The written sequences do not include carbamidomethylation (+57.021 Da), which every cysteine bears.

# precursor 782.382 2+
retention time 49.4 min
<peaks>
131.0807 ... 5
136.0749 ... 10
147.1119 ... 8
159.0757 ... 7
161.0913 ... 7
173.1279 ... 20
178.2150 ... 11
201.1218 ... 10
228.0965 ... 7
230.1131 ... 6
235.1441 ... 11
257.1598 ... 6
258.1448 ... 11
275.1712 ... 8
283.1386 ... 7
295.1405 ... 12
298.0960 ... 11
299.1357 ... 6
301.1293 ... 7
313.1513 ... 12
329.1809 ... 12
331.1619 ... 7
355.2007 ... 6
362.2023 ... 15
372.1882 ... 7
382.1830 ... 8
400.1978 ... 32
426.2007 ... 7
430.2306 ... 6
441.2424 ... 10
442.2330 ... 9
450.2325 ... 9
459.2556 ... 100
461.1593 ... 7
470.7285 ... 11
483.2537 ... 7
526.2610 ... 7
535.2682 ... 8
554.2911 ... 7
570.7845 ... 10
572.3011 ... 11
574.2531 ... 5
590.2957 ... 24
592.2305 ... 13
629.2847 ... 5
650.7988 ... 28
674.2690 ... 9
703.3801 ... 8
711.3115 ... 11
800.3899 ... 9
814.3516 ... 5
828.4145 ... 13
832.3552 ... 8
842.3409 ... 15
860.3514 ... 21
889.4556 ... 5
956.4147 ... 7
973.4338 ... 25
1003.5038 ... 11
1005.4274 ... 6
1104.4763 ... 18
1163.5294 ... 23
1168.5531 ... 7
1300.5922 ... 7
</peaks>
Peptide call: TVQTAAANAASTAASSAA, 90%
Modifications: none; Calculated mass: 1562.7536 Da; Share of listed intensity explained: 13%; Cleavages seen: 6 of 17; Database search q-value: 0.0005; Precursor neutral mass: 1562.749 Da; Termini: one end was not made by the enzyme
Matched peaks: a2 = 173.13; b9 = 828.41; b3 = 329.18; b6 = 572.30; b2 = 201.12; b5-H2O = 483.25; y2 = 161.09; b6-H2O = 554.29; y3-H2O = 230.11; b4 = 430.23

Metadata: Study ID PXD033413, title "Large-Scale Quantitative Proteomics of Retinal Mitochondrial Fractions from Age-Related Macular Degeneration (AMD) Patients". The sample was taken from Homo sapiens. The sample: material: retinal pigment epithelium, organelle-enriched fraction; clinical group: no AMD (Minnesota Grading System stage 1). The peptides come from proteins digested with trypsin. Which instrument? Orbitrap Fusion Lumos.